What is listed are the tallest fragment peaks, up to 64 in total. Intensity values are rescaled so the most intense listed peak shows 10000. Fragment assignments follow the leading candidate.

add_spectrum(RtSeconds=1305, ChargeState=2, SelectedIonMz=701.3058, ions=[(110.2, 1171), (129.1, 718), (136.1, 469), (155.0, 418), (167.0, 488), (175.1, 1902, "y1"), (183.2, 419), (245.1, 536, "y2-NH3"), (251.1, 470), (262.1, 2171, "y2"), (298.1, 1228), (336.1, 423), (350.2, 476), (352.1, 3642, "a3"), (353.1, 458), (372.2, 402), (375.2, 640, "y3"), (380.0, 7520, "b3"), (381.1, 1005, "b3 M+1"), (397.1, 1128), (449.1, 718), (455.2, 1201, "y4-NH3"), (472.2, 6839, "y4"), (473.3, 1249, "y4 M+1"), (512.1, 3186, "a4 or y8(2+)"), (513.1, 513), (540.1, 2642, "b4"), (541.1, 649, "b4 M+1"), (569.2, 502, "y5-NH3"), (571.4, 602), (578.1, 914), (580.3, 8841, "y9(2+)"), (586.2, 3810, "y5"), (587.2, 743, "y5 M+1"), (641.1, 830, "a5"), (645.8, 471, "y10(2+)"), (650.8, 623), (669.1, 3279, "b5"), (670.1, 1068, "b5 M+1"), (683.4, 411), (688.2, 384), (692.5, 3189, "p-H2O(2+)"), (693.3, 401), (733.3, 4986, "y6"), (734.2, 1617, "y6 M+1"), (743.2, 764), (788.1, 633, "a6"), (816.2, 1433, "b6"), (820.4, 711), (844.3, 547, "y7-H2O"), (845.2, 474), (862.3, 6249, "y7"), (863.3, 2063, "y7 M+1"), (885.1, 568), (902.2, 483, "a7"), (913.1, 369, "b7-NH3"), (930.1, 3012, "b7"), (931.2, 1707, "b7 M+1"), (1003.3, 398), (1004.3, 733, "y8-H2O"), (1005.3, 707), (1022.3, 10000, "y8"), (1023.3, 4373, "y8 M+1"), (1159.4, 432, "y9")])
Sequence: [Gln->pyro-Glu]-QMHC[Carbamidomethyl]EFNPLSR - almost certain
Modifications: cyclisation to pyroglutamate on the N-terminus and carbamidomethylation on C4
Mass error: +0.4 ppm
Explained intensity: 85%
Bonds covered: 10 of 10

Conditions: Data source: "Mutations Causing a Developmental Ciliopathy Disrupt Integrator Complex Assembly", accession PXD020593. Species listed for the study: Drosophila melanogaster and Homo sapiens. Conditions of this sample: strain: S2. For digestion, trypsin was used. Tandem mass spectra were obtained on Orbitrap Fusion. Fragment masses are of low resolution, good to about 0.5 m/z.